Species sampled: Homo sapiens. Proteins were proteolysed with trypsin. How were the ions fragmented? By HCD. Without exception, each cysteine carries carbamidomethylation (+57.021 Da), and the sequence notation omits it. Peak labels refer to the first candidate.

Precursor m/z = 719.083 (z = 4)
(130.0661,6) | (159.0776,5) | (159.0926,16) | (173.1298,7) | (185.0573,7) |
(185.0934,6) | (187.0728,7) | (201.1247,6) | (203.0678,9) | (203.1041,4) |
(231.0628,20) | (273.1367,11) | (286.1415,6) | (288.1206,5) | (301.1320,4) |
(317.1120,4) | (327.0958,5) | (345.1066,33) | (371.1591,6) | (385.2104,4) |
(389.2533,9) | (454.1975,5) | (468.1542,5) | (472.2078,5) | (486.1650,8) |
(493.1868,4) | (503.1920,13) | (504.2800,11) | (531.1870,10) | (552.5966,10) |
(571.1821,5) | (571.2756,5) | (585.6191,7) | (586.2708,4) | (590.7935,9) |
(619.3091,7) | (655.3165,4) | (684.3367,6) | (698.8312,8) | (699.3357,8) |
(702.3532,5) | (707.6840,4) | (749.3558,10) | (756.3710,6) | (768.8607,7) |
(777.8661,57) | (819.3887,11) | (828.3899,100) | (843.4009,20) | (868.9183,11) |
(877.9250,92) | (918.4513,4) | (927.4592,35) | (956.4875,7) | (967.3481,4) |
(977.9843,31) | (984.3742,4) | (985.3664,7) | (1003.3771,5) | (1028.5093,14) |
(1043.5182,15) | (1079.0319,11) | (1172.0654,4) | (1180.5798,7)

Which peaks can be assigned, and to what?
* 389.2533 = y3 +LTR
* 504.2800 = y4 +D
* 619.3091 = y5 +D
* 756.3710 = y6 +H
* 843.4009 = y7 +S
* 956.4875 = y8 +I
* 1043.5182 = y9 +S
* 1180.5798 = y10 +H
* 590.7935 = y10^2
* 655.3165 = y11^2 +E
* 698.8312 = y12^2 +S
* 749.3558 = y13^2 +T
* 777.8661 = y14^2 +G
* 828.3899 = y15^2 +T
* 552.5966 = y15^3
* 877.9250 = y16^2 +V
* 585.6191 = y16^3
* 927.4592 = y17^2 +V
* 977.9843 = y18^2 +T
* 1028.5093 = y19^2 +T
* 1079.0319 = y20^2 +T
* 1172.0654 = y22^2 +GE
* 231.0628 = b2 +DD
* 345.1066 = b3 +N
* 531.1870 = b4 +W
* 768.8607 = y14-H2O^2
* 819.3887 = y15-H2O^2
* 868.9183 = y16-H2O^2
* 918.4513 = y17-H2O^2
* 327.0958 = b3-H2O
* 571.1821 = b5-NH3
* 1003.3771 = b9-NH3
* 203.0678 = a2
* 317.1120 = a3
* 503.1920 = a4
* 159.0776 = TG internal
* 173.1298 = TV-CO internal
* 185.0934 = TT-H2O internal
* 187.0728 = GE internal
* 201.1247 = TV internal
* 203.1041 = TT internal
* 273.1367 = NW-CO internal
* 288.1206 = GET internal
* 301.1320 = NW internal
* 159.0926 = imm(W)
* 699.3357 = y12^2 13C

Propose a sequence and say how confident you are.
DDNWGETTTVVTGTSEHSISHDDLTR [0.99]

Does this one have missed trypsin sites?
Missed cleavages: none.

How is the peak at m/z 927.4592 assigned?
At m/z 927.4592 the ion is y17^2, which denotes the last 17 residues (VVTGTSEHSISHDDLTR), charge 2+.